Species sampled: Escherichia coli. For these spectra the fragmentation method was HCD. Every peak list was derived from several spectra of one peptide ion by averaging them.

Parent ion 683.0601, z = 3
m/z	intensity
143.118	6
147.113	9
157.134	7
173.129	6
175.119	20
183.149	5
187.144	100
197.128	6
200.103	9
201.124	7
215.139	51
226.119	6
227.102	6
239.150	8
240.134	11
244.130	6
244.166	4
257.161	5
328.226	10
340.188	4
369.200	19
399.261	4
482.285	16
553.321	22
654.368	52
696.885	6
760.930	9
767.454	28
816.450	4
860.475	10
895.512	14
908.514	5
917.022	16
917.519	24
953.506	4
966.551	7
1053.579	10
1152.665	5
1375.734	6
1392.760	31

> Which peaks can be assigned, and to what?
ion	m/z
y(1)	175.119
y(3)	369.200
y(4)	482.285
y(5)	553.321
y(6)	654.368
y(7)	767.454
y(8)	895.512
y(9)	966.551
y(10)	1053.579
y(13)	1392.760
y(13)^2+	696.885
y(14)^2+	760.930
y(16)^2+	860.475
y(17)^2+	917.022
b(2)	215.139
b(3)	328.226
b(4)	399.261
b(11)	1152.665
y(13)-NH3	1375.734
y(15)-NH3^2+	816.450
y(17)-NH3^2+	908.514
b(2)-H2O	197.128
a(2)	187.144
int. LS-CO	173.129
int. AQ	200.103
int. LS	201.124
int. PE	227.102
int. QK	257.161
int. PEL	340.188
y(17)^2+ iso1	917.519

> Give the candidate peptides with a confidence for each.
{"TILAQKPELSAQLTAIGHR": "99%"}

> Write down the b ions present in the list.
b2, b3, b4 and b11.